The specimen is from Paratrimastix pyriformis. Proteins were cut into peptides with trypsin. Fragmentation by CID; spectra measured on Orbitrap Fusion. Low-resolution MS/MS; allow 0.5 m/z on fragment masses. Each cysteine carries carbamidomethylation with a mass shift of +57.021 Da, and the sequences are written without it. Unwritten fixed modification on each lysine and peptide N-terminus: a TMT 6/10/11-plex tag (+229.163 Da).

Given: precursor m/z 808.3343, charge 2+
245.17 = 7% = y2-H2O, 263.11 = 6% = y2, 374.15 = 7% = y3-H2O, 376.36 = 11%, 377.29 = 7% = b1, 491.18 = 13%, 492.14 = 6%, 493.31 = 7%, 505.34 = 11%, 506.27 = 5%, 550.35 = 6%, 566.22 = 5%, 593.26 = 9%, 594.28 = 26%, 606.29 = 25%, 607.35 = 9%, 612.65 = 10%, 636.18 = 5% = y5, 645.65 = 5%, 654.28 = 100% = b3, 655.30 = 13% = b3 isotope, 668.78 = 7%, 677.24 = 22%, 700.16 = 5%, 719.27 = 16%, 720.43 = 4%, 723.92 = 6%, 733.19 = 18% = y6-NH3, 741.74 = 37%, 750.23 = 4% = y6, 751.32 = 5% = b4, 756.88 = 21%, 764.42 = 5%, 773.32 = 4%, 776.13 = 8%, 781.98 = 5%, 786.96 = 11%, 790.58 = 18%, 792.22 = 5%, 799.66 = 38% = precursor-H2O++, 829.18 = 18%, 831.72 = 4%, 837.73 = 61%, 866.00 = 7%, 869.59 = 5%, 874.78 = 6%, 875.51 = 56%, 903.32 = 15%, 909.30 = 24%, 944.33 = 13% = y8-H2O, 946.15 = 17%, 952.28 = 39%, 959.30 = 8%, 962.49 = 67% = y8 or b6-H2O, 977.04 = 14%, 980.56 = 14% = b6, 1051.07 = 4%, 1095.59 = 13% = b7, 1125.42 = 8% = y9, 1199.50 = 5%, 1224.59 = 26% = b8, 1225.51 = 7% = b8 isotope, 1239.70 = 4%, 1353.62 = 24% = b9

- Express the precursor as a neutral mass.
  Computed: 1614.654 Da. Method: (m/z − 1.00728) × 2.

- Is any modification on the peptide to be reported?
  No reportable modification.

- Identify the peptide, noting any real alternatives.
  FNYPDNDEEED (prob. 0.99)